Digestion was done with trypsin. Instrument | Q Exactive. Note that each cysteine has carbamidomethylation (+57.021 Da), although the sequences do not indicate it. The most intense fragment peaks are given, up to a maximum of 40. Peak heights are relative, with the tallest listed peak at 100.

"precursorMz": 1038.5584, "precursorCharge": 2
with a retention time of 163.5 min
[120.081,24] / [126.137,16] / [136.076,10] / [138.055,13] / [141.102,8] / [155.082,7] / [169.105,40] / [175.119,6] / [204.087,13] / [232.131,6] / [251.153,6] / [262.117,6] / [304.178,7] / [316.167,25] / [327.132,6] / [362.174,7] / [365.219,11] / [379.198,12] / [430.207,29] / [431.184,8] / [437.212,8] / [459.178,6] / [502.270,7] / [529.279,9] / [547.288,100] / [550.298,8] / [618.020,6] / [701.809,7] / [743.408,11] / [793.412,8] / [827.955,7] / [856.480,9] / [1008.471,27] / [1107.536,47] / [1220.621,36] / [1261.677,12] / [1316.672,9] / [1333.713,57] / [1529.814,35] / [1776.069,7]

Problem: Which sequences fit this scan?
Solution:
1. HIADLAGNSEVILPVPAFNV - 0.99

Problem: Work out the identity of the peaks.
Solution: {"547.288": "y5", "1333.713": "b13", "1107.536": "b11", "1220.621": "b12", "1529.814": "b15", "430.207": "PAFN internal", "1008.471": "b10", "316.167": "PAF internal", "120.081": "immonium F", "379.198": "y3", "365.219": "PVPA internal", "743.408": "y7", "1316.672": "b13-NH3", "856.480": "y8", "437.212": "b4", "550.298": "b5", "362.174": "y3-NH3", "304.178": "b3-H2O", "262.117": "FN internal", "232.131": "y2", "251.153": "b2"}

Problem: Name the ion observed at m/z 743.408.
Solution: m/z 743.408 is assigned as y7, that is, the last 7 residues (PVPAFNV), charge 1+.

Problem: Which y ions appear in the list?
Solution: y2, y3, y5, y7 and y8.

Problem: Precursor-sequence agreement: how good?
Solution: The calculated m/z comes out at 1038.5598, for an error of -1.4 ppm.